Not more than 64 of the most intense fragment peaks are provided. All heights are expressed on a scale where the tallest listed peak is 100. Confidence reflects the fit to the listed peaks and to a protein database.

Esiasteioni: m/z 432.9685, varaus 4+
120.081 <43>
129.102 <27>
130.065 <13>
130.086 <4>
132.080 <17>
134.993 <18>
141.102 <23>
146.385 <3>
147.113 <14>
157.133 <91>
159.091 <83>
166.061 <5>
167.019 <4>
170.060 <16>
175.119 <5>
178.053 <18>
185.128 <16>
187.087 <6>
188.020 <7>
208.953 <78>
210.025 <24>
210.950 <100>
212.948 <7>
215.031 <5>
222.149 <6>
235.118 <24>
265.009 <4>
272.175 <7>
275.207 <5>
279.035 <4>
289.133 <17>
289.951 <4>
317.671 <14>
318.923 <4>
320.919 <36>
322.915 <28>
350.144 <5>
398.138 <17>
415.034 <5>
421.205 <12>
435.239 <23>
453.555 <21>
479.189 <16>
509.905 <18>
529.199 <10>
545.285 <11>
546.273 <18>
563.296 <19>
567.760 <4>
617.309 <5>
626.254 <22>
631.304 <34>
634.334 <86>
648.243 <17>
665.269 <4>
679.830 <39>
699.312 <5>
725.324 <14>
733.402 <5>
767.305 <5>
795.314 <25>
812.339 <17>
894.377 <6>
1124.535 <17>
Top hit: ALWPHDEFVAQC[Carbamidomethyl]KK
Match probability: 0.99
Lower-ranked matches: nothing close
PTMs: carbamidomethylation on C12
Elemental formula: C79H117N21O21S
Calculated monoisotopic mass: 1727.8454 Da
Mass error: -0.3 ppm
Share of listed intensity explained: 54%
Cleavages seen: 10 of 13
Protein match: Ornithine carbamoyltransferase, catabolic (arcB, P08308)
Order not fixed by the main ion series: A1-L2, D6-F8
Assignments:
120.081 <43> [imm F]
129.102 <27> [y1-H2O]
130.065 <13> [?]
130.086 <4> [y1-NH3]
132.080 <17> [?]
134.993 <18> [?]
141.102 <23> [?]
146.385 <3> [?]
147.113 <14> [y1]
157.133 <91> [a2]
159.091 <83> [imm W]
166.061 <5> [?]
167.019 <4> [?]
170.060 <16> [?]
175.119 <5> [?]
178.053 <18> [?]
185.128 <16> [b2]
187.087 <6> [?]
188.020 <7> [?]
208.953 <78> [?]
210.025 <24> [?]
210.950 <100> [?]
212.948 <7> [?]
215.031 <5> [?]
222.149 <6> [?]
235.118 <24> [int PH]
265.009 <4> [?]
272.175 <7> [?]
275.207 <5> [y2]
279.035 <4> [?]
289.133 <17> [int C[Carbamidomethyl]K]
289.951 <4> [?]
317.671 <14> [y5++]
318.923 <4> [?]
320.919 <36> [?]
322.915 <28> [?]
350.144 <5> [int PHD]
398.138 <17> [?]
415.034 <5> [?]
421.205 <12> [y10+++]
435.239 <23> [y3]
453.555 <21> [y11+++]
479.189 <16> [int PHDE]
509.905 <18> [?]
529.199 <10> [?]
545.285 <11> [y4-H2O]
546.273 <18> [y4-NH3]
563.296 <19> [y4]
567.760 <4> [?]
617.309 <5> [y5-NH3]
626.254 <22> [int PHDEF]
631.304 <34> [y10++]
634.334 <86> [y5]
648.243 <17> [?]
665.269 <4> [?]
679.830 <39> [y11++]
699.312 <5> [?]
725.324 <14> [int PHDEFV]
733.402 <5> [y6]
767.305 <5> [?]
795.314 <25> [?]
812.339 <17> [?]
894.377 <6> [?]
1124.535 <17> [y9]

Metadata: The material is from Pseudomonas aeruginosa PAO1. The sample: strain: PAO1; material: cell lysate; medium: iron-starvation medium. Protein cleavage by trypsin. MS instrument: Q Exactive.